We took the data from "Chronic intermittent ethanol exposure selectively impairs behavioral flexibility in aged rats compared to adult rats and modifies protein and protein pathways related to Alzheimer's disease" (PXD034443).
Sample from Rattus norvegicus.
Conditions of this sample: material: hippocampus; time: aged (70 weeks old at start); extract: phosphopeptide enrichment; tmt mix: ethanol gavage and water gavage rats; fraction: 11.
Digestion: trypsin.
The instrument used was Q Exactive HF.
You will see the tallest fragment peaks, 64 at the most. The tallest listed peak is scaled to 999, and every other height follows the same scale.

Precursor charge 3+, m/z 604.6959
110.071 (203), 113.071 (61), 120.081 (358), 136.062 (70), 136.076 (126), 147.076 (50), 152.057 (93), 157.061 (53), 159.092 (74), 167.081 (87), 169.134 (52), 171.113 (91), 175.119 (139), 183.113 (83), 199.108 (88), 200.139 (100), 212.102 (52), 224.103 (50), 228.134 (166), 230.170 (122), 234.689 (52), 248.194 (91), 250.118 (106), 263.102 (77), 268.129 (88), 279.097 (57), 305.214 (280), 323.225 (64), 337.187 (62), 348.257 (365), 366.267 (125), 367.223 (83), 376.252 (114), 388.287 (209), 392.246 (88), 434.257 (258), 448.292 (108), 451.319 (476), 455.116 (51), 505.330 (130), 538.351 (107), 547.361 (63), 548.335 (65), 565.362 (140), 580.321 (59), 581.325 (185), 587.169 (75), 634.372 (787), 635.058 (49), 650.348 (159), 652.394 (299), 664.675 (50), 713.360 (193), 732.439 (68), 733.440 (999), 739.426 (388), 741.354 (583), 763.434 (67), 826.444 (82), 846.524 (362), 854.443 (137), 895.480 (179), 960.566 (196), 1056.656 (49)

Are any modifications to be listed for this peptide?
Yes. Modification list: a TMTpro tag on the N-terminus and a TMTpro tag on K11.

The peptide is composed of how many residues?
11 residues.

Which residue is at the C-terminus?
Residue: lysine (K).

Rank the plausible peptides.
(+304.21)-SLEVLNLSSNK(+304.21) - 99%

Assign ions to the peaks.
tag ion (305.214), b1 (392.246), y1 (451.319), b2 (505.330), y2-NH3 (548.335), y2 (565.362), b3 (634.372), y3 (652.394), b4 (733.440), y4 (739.426), b5 (846.524), b6 (960.566)

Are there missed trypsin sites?
Zero.

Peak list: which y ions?
y1, y2, y3 and y4.

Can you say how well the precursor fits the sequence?
The theoretical m/z is 604.6956, which gives an error of +0.5 ppm.